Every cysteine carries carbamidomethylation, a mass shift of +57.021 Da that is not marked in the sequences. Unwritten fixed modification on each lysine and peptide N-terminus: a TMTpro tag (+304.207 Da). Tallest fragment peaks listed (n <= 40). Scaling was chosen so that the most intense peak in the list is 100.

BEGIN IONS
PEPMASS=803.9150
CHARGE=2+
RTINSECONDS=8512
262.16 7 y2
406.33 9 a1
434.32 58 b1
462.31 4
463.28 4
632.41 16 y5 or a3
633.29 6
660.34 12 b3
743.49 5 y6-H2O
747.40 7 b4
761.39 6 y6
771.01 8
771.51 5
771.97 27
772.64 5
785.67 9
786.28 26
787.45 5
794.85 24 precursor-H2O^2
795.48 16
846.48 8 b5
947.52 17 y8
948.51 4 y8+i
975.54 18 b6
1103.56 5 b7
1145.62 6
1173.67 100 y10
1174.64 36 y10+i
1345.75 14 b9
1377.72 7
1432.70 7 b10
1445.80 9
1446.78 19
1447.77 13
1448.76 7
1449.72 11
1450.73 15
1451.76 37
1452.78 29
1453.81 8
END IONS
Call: EPESVEQLESR
Assignment confidence: 99%
Modifications: only the fixed ones; Intensity explained: 56%; Backbone bonds with an ion: 8 of 10; Species: Homo sapiens; Order not fixed by the main ion series: P2-E3, L8-E9

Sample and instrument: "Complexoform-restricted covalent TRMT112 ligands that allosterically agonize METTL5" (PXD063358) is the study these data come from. This sample is of Homo sapiens origin. Recorded for this sample: strain: Ramos; material: cells; extract: streptavidin enrichment of probe-labelled proteins (protein-directed ABPP); method: TMT multiplex, MS3, Orbitrap; multiplexed conditions: DMSO or competitors FWG-1A, FWG-1B, FWG-2A, FWG-2B (50 µM, 3 h) followed by alkyne probes FWG-3A, FWG-3B, FWG-4A, FWG-4B (10 µM, 1 h); fraction: 02. Digest: trypsin. MS2 fragmentation method: CID. Low-resolution MS/MS; allow 0.5 m/z on fragment masses.